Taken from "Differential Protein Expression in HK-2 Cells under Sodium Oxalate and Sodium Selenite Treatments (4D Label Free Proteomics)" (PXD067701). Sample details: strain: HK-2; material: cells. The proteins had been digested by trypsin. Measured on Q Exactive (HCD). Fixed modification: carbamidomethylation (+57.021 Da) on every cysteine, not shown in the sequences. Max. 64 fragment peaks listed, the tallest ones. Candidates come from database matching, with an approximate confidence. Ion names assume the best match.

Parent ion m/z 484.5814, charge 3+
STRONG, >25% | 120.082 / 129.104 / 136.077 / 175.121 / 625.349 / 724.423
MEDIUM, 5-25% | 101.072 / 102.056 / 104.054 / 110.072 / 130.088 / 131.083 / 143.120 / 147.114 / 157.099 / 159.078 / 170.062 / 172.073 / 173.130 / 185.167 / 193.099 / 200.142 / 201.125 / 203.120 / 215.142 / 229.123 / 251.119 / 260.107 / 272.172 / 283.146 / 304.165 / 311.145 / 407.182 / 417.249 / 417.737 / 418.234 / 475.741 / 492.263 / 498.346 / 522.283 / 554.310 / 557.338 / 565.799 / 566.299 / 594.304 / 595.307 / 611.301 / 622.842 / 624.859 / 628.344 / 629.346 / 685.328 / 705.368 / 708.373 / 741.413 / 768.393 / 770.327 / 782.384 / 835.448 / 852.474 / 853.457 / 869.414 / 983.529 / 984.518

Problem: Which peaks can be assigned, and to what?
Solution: y1 +R at 175.121, y2 +E at 304.165, y3 +L at 417.249, y4 +H at 554.310, y5 +A at 625.349, y6 +V at 724.423, y7 +Q at 852.474, y8 +M at 983.529, y8^2+ at 492.263, y9^2+ +F at 565.799, b2 +TG at 159.078, y7-NH3 at 835.448, y7-H2O^2+ at 417.737, y7-NH3^2+ at 418.234, a2 at 131.083, int. MQ at 260.107, int. FMQ at 407.182, imm Q at 101.072, imm E at 102.056, imm M at 104.054, imm H at 110.072, imm F at 120.082, imm Y at 136.077, y9^2+ iso1 at 566.299

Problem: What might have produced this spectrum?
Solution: TGYFMQVAHLER (firm)

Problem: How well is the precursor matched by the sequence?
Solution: Theoretical m/z 484.5748; mass error +13.5 ppm.

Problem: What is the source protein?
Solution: ATP-dependent RNA helicase DHX15 (DHX15, O43143), residues 695 to 706.